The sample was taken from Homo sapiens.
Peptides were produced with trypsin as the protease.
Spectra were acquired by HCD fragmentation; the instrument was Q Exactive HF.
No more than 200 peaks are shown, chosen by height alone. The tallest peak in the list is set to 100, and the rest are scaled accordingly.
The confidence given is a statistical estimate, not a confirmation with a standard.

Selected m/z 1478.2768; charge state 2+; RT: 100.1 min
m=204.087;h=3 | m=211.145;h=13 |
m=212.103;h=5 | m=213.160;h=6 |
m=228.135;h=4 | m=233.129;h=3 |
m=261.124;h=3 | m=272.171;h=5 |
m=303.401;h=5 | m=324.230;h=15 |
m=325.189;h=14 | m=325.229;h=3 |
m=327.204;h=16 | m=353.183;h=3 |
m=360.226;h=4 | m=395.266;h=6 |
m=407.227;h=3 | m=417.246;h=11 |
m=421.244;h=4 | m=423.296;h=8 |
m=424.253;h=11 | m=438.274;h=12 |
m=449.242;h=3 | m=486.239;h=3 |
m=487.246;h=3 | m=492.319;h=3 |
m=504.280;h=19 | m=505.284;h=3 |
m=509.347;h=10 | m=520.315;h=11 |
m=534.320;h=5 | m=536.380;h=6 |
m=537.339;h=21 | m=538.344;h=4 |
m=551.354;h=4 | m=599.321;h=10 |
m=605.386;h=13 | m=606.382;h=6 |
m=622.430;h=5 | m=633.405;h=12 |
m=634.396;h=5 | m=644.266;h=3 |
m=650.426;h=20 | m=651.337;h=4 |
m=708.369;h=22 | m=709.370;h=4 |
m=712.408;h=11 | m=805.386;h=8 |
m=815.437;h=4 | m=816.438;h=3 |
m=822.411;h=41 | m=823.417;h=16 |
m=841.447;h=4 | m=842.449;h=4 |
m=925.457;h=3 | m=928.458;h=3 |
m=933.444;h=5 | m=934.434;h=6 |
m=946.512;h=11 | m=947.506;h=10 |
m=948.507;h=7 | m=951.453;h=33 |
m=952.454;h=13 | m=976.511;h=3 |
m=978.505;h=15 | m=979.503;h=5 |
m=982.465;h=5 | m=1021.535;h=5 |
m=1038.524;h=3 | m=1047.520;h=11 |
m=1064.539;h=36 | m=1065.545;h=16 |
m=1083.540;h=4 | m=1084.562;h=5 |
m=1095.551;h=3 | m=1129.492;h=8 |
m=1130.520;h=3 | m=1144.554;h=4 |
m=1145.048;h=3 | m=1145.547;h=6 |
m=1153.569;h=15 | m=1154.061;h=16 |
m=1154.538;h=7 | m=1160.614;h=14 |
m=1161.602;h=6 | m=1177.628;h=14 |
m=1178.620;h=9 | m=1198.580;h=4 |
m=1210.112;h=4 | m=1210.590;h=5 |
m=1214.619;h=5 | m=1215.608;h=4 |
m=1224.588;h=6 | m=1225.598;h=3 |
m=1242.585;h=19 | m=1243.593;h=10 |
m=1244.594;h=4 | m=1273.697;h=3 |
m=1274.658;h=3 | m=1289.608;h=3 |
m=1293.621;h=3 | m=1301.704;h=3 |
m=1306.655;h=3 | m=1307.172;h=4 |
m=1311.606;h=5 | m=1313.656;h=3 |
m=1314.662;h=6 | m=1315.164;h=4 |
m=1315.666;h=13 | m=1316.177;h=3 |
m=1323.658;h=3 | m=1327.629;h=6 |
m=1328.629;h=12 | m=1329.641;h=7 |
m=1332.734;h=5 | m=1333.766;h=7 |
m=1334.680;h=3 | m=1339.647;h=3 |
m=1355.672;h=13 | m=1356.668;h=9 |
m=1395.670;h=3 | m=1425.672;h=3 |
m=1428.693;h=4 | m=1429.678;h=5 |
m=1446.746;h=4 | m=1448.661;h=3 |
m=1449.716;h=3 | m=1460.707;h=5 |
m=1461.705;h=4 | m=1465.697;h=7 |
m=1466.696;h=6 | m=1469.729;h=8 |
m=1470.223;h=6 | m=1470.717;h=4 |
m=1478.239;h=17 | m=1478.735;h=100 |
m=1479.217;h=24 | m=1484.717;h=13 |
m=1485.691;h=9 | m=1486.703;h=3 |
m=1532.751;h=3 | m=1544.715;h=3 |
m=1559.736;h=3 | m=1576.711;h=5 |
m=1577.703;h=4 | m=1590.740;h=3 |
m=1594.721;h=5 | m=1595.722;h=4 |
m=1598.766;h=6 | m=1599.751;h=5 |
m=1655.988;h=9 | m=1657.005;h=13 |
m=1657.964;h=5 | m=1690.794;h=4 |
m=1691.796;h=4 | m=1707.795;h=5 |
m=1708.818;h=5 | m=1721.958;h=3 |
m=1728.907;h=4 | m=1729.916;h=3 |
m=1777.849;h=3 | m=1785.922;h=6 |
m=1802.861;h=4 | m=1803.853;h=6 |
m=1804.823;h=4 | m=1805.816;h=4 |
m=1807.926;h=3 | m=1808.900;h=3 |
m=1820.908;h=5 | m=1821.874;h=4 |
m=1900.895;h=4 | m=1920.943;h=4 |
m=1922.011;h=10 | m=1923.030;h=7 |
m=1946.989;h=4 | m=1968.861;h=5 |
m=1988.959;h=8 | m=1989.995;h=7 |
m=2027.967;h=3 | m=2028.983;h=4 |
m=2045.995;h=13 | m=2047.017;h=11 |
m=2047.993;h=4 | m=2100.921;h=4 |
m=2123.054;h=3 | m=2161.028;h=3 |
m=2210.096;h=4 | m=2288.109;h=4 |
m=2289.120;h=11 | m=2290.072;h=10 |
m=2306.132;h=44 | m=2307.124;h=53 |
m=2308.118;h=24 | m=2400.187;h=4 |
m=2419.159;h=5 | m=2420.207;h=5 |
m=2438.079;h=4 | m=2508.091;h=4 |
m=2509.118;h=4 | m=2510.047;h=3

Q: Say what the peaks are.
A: y3 360.23 | y4 417.25 | y5 504.28 | y6 651.34 | y7 708.37 | y8 822.41 | y9 951.45 | y10 1064.54 | y11 1177.63 | y12 1328.63 | y13 1465.70 | y14 1594.72 | y15 1707.80 | y16 1820.91 | y18 1988.96 | y19 2046.00 | y21 2306.13 | y21^2 1153.57 | y22 2419.16 | y22^2 1210.11 | b2 213.16 | b3 327.20 | b4 424.25 | b5 537.34 | b6 650.43 | b17^2 946.51 | b25^2 1355.67 | y8-NH3 805.39 | y9-H2O 933.44 | y9-NH3 934.43 | y10-NH3 1047.52 | y11-NH3 1160.61 | y12-NH3 1311.61 | y13-NH3 1448.66 | y14-H2O 1576.71 | y15-NH3 1690.79 | y16-H2O 1802.86 | y16-NH3 1803.85 | y19-H2O 2027.97 | y21-H2O 2288.11 | y21-NH3 2289.12 | y21-H2O^2 1144.55 | y24-NH3^2 1306.66 | b4-NH3 407.23 | b5-NH3 520.32 | b6-NH3 633.41 | a5 509.35 | a6 622.43 | precursor-NH3^2 1469.73 | int(PL) 211.15 | int(NP) 212.10 | int(LN) 228.14 | int(PY-CO) 233.13 | int(PY) 261.12 | int(PLL) 324.23 | int(LNP) 325.19 | int(PALI) 395.27 | int(LNPL) 438.27 | int(PYGPAL) 599.32 | y5 M+1 505.28 | b5 M+1 538.34 | y7 M+1 709.37 | y8 M+1 823.42 | y9 M+1 952.45 | y10 M+1 1065.55 | y21-H2O^2 M+1 1145.05 | y21-H2O^2 M+2 1145.55 | y21^2 M+1 1154.06 | y12 M+1 1329.64 | y13 M+1 1466.70 | precursor-NH3^2 M+1 1470.22 | precursor-NH3^2 M+2 1470.72 | y14-H2O M+1 1577.70 | y14 M+1 1595.72 | y15-NH3 M+1 1691.80 | y19-H2O M+1 2028.98 | y21 M+1 2307.12 | y21 M+2 2308.12

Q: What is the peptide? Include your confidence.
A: VLNPLLPYGPALIEHC[Trioxidation]LLENGFSGNVK
Confidence: fairly high